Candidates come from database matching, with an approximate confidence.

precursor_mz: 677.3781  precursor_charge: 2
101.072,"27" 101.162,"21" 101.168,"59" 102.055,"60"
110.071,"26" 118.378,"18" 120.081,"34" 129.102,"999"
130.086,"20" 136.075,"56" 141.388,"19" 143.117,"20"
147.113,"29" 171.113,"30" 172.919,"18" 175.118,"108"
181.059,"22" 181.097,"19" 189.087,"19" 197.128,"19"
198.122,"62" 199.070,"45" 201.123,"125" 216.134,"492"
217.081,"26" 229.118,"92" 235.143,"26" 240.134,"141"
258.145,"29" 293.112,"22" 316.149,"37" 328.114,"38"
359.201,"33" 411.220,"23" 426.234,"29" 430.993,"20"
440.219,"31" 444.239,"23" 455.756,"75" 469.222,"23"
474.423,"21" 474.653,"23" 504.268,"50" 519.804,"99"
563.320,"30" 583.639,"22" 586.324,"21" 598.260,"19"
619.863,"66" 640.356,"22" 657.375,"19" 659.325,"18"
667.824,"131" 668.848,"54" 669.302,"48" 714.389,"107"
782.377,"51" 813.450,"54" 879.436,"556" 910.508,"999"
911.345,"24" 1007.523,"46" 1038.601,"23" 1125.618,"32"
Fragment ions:
175.118,y(1) +R
359.201,y(3) +PS
586.324,y(5) +LN
657.375,y(6) +A
714.389,y(7) +G
813.450,y(8) +V
910.508,y(9) +P
455.756,y(9)²⁺
1038.601,y(10) +K
519.804,y(10)²⁺
1125.618,y(11) +S
563.320,y(11)²⁺
619.863,y(12)²⁺ +L
229.118,b(2) +DL
316.149,b(3) +S
444.239,b(4) +K
640.356,b(6) +PV
426.234,b(4)-H2O
201.123,a(2)
Peptide: DLSKPVGALNPSR [firm, 99%]
Modified residues: none | Cleavages seen: 10 of 12 | Precursor neutral mass: 1352.742 Da | Residues whose order the peaks leave open: L9-N10, P11-S12
Further peaks fit a co-eluting peptide: ESEKPLAEYMR (2+), giving b(2) 217.081, y(3) 469.222, y(4) 598.260, y(5) 669.302, y(7) 879.436, y(8) 1007.523

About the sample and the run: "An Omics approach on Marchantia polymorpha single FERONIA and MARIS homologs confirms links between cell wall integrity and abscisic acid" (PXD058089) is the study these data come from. Source species: Marchantia polymorpha. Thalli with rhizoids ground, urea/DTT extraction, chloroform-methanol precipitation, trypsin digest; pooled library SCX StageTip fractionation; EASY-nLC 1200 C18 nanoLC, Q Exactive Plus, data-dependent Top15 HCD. Experimental condition: run type: fraction series; material: thallus with rhizoids; pooled conditions: Tak-1, Tak-2, Mpfer-1, Mpmri-1; extract: strong cation exchange fractionation; fraction: SCX fraction 7. Digestion of the proteins employed trypsin. Note that the data were acquired on Q Exactive Plus with HCD fragmentation.